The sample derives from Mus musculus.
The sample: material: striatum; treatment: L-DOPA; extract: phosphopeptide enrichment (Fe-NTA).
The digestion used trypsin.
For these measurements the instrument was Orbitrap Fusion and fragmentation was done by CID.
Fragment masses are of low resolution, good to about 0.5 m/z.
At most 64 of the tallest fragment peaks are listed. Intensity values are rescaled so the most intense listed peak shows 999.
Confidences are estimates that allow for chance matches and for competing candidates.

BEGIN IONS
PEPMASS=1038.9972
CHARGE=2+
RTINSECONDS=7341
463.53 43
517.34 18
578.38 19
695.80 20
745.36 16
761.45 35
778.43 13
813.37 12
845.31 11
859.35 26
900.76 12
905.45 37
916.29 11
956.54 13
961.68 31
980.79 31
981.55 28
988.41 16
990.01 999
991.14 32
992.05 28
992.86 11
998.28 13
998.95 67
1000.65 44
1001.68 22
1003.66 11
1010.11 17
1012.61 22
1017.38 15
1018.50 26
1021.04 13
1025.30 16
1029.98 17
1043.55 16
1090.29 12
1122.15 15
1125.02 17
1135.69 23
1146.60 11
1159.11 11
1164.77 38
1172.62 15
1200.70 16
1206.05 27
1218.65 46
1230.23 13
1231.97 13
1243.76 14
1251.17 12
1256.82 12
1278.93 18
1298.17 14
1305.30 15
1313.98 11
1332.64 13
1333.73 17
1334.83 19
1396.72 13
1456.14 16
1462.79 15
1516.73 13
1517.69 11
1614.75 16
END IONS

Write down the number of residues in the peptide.
Its length is 14 residues.

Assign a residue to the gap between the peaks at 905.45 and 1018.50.
The spacing comes out at 113.05. That corresponds to leucine or isoleucine (L/I), residue mass 113.08.

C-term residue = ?
It is lysine (K).

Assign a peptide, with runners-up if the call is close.
- [TMT6plex]-AFS[Phospho]EDEALAQQDSK[TMT6plex], 99%

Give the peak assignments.
* 517.34 = b3-H3PO4
* 761.45 = b5-H3PO4
* 859.35 = b5
* 905.45 = y6
* 990.01 = precursor-H3PO4++
* 1000.65 = y7-H2O
* 1001.68 = y7-H2O iso1
* 1018.50 = y7
* 1218.65 = y9
* 1516.73 = b12-H3PO4
* 1517.69 = b12-H3PO4 iso1

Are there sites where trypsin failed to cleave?
No, none.

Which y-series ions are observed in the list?
y6, y7 and y9.

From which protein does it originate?
Rho GTPase-activating protein 39 (Arhgap39, P59281), residues 595 to 608.

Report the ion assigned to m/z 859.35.
Peak m/z 859.35 -> b5: the first 5 residues (AFSED), charge 1+.